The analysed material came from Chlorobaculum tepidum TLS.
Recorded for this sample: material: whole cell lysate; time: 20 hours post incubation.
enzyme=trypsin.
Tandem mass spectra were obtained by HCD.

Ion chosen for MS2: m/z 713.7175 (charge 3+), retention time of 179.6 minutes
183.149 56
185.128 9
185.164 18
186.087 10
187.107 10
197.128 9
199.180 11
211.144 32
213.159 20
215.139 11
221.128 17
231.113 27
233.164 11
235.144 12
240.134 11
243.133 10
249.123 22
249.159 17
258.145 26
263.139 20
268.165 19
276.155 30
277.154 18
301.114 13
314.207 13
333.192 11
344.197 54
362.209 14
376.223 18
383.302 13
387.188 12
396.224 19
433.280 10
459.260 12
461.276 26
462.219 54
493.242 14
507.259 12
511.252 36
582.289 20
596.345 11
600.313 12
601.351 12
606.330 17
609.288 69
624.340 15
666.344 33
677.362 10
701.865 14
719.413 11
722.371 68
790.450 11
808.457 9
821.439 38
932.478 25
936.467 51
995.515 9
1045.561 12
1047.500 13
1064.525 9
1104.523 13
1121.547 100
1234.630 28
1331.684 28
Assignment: FTIVYIAPLGQDVLFGEEK 99%
Formula: C102H155N21O29
Theoretical neutral mass: 2138.1300 Da
Precursor error: +0.3 ppm
Intensity explained: 85%
Cleavages seen: 15 of 18
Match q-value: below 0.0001
Protein's organism: Chlorobaculum tepidum
Neutral mass: 2138.131 Da
Annotation:
* 1121.547 = y10
* 609.288 = y5
* 722.371 = y6
* 183.149 = PL-CO internal
* 462.219 = y4
* 344.197 = b3-H2O
* 936.467 = y8
* 821.439 = y7
* 511.252 = PLGQD internal
* 666.344 = y12^2+
* 211.144 = PL internal
* 276.155 = y2
* 1234.630 = y11
* 1331.684 = y12
* 231.113 = b2-H2O
* 461.276 = b4
* 258.145 = y2-H2O
* 249.123 = b2
* 263.139 = VY internal
* 213.159 = IV internal
* 268.165 = PLG internal
* 396.224 = PLGQ internal
* 277.154 = YI internal
* 376.223 = IVY internal
* 185.164 = IV-CO internal
* 221.128 = a2
* 249.159 = YI-CO internal
* 606.330 = b5-H2O
* 624.340 = b5
* 362.209 = b3
* 701.865 = y13^2+
* 1047.500 = y9-NH3
* 314.207 = TIV internal
* 1104.523 = y10-NH3
* 301.114 = GQD internal
* 235.144 = VY-CO internal
* 387.188 = y3-H2O
* 596.345 = a5
* 719.413 = b6-H2O
* 215.139 = TI internal
* 790.450 = b7-H2O
* 433.280 = a4
* 186.087 = GQ internal
* 197.128 = TI-H2O internal
* 185.128 = IA internal
* 1064.525 = y9
* 808.457 = b7